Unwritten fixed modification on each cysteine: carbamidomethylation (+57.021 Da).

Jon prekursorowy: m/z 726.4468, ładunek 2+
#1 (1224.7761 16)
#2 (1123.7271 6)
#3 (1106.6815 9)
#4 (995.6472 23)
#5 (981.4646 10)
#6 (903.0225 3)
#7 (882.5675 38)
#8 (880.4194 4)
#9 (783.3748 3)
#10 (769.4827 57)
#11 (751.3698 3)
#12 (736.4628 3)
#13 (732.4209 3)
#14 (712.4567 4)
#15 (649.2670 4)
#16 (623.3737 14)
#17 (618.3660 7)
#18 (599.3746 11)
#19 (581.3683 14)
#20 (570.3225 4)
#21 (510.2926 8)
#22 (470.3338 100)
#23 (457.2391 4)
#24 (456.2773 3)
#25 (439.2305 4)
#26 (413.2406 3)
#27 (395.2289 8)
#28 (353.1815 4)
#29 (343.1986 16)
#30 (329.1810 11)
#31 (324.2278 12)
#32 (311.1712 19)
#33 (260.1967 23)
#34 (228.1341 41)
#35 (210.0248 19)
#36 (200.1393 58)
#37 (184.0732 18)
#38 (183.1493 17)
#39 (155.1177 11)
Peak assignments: 200.1393: a2, 228.1341: b2, 260.1967: y2, 311.1712: b3-H2O, 324.2278: internal-PLL, 329.1810: b3, 343.1986: internal-LTQ, 413.2406: internal-LGLE, 439.2305: b4-H2O, 457.2391: b4, 470.3338: y4, 570.3225: b5, 581.3683: y5-H2O, 599.3746: y5, 712.4567: y6, 769.4827: y7, 882.5675: y8, 995.6472: y9, 1106.6815: y10-NH3
Possible peptides: {"NLTQLLGLEPLLK": 0.99}
Mods: none; Elemental formula: C67H118N16O19; Calculated monoisotopic mass: 1450.8759 Da; Precursor neutral mass: 1450.879 Da; Specificity: one end was not made by the enzyme

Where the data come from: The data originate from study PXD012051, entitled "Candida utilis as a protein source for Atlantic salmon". Organism of origin: Salmo salar. Peptides were generated by digestion with trypsin. MS/MS acquired on Q Exactive.